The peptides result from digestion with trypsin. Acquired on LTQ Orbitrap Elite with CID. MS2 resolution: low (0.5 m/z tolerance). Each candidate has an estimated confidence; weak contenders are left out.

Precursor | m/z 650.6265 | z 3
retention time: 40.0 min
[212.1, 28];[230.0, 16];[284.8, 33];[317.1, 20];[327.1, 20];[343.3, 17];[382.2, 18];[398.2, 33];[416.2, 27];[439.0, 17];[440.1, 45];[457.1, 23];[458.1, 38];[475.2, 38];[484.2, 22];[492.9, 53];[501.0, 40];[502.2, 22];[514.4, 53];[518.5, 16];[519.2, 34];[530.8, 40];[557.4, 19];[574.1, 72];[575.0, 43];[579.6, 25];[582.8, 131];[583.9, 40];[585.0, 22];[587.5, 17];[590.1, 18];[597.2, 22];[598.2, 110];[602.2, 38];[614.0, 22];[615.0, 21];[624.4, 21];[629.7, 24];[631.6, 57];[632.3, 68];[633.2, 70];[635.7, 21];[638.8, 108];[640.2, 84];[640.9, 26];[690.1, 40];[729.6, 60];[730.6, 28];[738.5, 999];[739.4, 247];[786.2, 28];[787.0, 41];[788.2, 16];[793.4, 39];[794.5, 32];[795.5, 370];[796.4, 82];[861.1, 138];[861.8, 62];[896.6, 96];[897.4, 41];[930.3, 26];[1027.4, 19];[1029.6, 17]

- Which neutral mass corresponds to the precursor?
  The calculation (m/z − 1.00728) × 3 returns 1948.858 Da.

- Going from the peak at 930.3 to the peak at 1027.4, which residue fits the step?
  The residue matching the gap of 97.1 is proline (P), residue mass 97.1.

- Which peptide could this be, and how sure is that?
  GTAMNPVDHPHGGGEGRNF
Conf.: almost certain

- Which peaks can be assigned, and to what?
  793.4 [y8], 930.3 [y9 +H], 1027.4 [y10 +P], 514.4 [y10(2+)], 582.8 [y11(2+) +H], 640.2 [y12(2+) +D], 690.1 [y13(2+) +V], 738.5 [y14(2+) +P], 795.5 [y15(2+) +N], 861.1 [y16(2+) +M], 896.6 [y17(2+) +A], 598.2 [y17(3+)], 212.1 [b3-18], 458.1 [b5-17]

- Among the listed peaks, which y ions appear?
  y8, y9, y10, y11, y12, y13, y14, y15, y16 and y17.

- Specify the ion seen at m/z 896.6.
  m/z 896.6 is y17(2+): the last 17 residues (AMNPVDHPHGGGEGRNF), charge 2+.

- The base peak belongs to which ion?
  m/z 738.5, ion y14(2+), the last 14 residues (PVDHPHGGGEGRNF), charge 2+.

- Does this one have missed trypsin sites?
  Yes: after R17 (1 in all).